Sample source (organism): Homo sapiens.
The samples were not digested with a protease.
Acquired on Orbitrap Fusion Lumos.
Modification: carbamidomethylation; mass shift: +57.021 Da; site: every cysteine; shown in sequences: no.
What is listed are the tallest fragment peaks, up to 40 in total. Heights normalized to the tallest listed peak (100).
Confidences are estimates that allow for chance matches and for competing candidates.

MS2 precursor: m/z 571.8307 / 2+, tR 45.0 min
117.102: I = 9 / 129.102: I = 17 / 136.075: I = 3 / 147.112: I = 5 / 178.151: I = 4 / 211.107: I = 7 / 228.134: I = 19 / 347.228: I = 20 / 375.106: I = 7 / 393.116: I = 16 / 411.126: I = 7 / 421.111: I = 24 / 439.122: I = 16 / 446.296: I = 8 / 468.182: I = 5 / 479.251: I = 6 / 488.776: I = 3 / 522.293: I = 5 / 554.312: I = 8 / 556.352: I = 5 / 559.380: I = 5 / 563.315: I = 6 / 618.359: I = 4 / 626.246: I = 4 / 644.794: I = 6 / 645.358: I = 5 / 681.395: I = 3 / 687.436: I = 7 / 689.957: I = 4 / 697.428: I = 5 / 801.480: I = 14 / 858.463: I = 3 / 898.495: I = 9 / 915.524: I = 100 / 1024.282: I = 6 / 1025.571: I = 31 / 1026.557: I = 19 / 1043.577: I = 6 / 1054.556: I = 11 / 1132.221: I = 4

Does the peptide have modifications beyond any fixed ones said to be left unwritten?
No, none.

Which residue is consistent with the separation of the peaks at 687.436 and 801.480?
Taking the difference yields 114.044, in agreement with asparagine (N), residue mass 114.043.

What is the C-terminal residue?
K, lysine.

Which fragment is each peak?
147.112	y1 +K
347.228	y3 +SL
446.296	y4 +V
559.380	y5 +L
687.436	y6 +Q
801.480	y7 +N
915.524	y8 +N
1043.577	y9 +Q
522.293	y9 2+
228.134	b2 +VQ
129.102	y1-H2O
898.495	y8-NH3
1025.571	y9-H2O
1026.557	y9-NH3
211.107	b2-NH3
563.315	prec-NH3 2+

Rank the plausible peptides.
VQNNQLVSLK - 0.99